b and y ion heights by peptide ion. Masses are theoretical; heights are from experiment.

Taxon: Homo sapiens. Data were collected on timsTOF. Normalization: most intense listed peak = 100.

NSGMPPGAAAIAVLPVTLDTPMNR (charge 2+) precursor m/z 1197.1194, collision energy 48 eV
mz:259.104 | ab:50.3 | annotation:b(3)
mz:390.144 | ab:46.2 | annotation:b(4)
mz:487.197 | ab:100.0 | annotation:b(5)
mz:517.255 | ab:56.5 | annotation:y(4)
mz:584.250 | ab:53.8 | annotation:b(6)
mz:618.303 | ab:83.4 | annotation:y(5)
mz:641.271 | ab:42.7 | annotation:b(7)
mz:712.308 | ab:44.1 | annotation:b(8)
mz:733.330 | ab:55.2 | annotation:y(6)
mz:783.345 | ab:53.1 | annotation:b(9)
mz:846.414 | ab:46.2 | annotation:y(7)
mz:947.461 | ab:22.1 | annotation:y(8)
mz:967.467 | ab:25.5 | annotation:b(11)
mz:1038.504 | ab:54.5 | annotation:b(12)
mz:1137.572 | ab:60.7 | annotation:b(13)
mz:1143.583 | ab:77.9 | annotation:y(10)
mz:1250.656 | ab:22.8 | annotation:b(14)
mz:1256.667 | ab:18.6 | annotation:y(11)
mz:1347.709 | ab:40.7 | annotation:b(15)
mz:1426.772 | ab:35.9 | annotation:y(13)
mz:1681.931 | ab:33.1 | annotation:y(16)

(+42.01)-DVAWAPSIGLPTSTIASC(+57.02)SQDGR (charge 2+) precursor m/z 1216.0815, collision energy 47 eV
mz:328.150 | ab:100.0 | annotation:b(3)
mz:347.167 | ab:67.9 | annotation:y(3)
mz:514.230 | ab:59.8 | annotation:b(4)
mz:585.267 | ab:66.0 | annotation:b(5)
mz:769.352 | ab:23.3 | annotation:b(7)
mz:882.436 | ab:52.8 | annotation:b(8)
mz:1052.541 | ab:44.0 | annotation:b(10)
mz:1337.674 | ab:44.7 | annotation:b(13)
mz:1549.728 | ab:16.4 | annotation:y(15)

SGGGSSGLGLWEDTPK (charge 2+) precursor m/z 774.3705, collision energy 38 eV
mz:244.166 | ab:55.8 | annotation:y(2)
mz:345.213 | ab:42.6 | annotation:y(3)
mz:433.168 | ab:44.2 | annotation:b(6)
mz:460.240 | ab:46.5 | annotation:y(4)
mz:589.283 | ab:62.8 | annotation:y(5)
mz:603.273 | ab:72.1 | annotation:b(8)
mz:773.379 | ab:100.0 | annotation:b(10)
mz:775.362 | ab:24.8 | annotation:y(6)
mz:888.446 | ab:57.4 | annotation:y(7)
mz:945.468 | ab:34.9 | annotation:y(8)
mz:1058.552 | ab:35.7 | annotation:y(9)
mz:1115.573 | ab:32.6 | annotation:y(10)
mz:1202.605 | ab:16.3 | annotation:y(11)
mz:1289.637 | ab:87.6 | annotation:y(12)
mz:1304.575 | ab:24.8 | annotation:b(14)